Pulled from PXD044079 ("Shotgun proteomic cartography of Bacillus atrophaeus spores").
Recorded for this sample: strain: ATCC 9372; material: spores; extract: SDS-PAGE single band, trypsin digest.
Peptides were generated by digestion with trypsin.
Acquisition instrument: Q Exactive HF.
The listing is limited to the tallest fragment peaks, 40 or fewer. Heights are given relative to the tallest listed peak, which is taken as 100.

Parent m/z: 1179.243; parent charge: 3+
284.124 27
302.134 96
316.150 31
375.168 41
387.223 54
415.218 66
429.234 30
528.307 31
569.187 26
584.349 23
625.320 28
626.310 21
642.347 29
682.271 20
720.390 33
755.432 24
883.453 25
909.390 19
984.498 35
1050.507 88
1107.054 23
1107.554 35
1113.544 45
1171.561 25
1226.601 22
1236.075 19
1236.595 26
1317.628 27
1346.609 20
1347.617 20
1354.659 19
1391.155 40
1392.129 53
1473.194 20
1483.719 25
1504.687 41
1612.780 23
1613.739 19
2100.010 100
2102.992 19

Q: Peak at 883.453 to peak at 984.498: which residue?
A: The spacing of 101.045 matches threonine (T), whose residue mass is 101.048.

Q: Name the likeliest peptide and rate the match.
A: VSDLINIM[+15.9949]YEELPYNLEEQLETYTQKESK
Reliability: 99%

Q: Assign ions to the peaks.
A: y6 = 720.390, y7 = 883.453, y8 = 984.498, y9 = 1113.544, y12 = 1483.719, y13 = 1612.780, y17 = 2100.010, y17^2+ = 1050.507, y18^2+ = 1107.054, y19^2+ = 1171.561, y20^2+ = 1236.075, y21^2+ = 1317.628, y22^2+ = 1391.155, y24^2+ = 1504.687, b3 = 302.134, b4 = 415.218, b5 = 528.307, b6 = 642.347, b7 = 755.432, b3-18 = 284.124, b6-17 = 625.320, a4 = 387.223, internal SDL = 316.150, internal NIM[+15.9949] = 375.168, internal SDLI = 429.234, y18^2+ isotope = 1107.554

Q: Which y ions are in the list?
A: y6, y7, y8, y9, y12, y13, y17, y18, y19, y20, y21, y22 and y24.